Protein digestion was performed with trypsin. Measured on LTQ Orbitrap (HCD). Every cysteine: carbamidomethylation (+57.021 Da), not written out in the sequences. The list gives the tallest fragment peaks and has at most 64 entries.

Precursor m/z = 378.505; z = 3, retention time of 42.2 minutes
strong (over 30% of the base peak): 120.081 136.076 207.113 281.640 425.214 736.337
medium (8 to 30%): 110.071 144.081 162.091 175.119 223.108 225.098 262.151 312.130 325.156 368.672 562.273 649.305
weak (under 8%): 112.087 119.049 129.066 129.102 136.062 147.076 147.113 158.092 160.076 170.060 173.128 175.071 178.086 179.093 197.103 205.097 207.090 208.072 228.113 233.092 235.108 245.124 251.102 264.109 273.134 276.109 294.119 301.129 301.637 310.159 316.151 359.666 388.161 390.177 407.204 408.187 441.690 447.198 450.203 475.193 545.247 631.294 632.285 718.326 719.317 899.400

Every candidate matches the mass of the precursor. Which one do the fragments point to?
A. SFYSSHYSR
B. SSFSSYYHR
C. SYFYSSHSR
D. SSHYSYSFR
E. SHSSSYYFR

A: SFYSSHYSR. Match counts for b and y ions: 12 for A, 2 for B, 5 for C, 4 for D and 3 for E.

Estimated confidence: 0.99
What each peak is:
y1: 175.119
y2: 262.151
y3: 425.214
y4: 562.273
y4²⁺: 281.640
y5: 649.305
y5²⁺: 325.156
y6: 736.337
y6²⁺: 368.672
y7: 899.400
y7²⁺: 450.203
b2: 235.108
y1-NH3: 158.092
y2-NH3: 245.124
y3-H2O: 407.204
y3-NH3: 408.187
y4-NH3: 545.247
y5-H2O: 631.294
y5-H2O²⁺: 316.151
y6-H2O: 718.326
y6-NH3: 719.317
y6-H2O²⁺: 359.666
y7-NH3²⁺: 441.690
a2: 207.113
int. SS-CO: 147.076
int. SS: 175.071
int. SH-CO: 197.103
int. YS-CO: 223.108
int. SH: 225.098
int. YS-H2O: 233.092
int. YS: 251.102
int. HY-CO: 273.134
int. SSH-H2O: 294.119
int. HY: 301.129
int. SSH: 312.130
int. SHY: 388.161
int. YSSH: 475.193
imm(H): 110.071
imm(R-NH3): 112.087
imm(F): 120.081
imm(Y): 136.076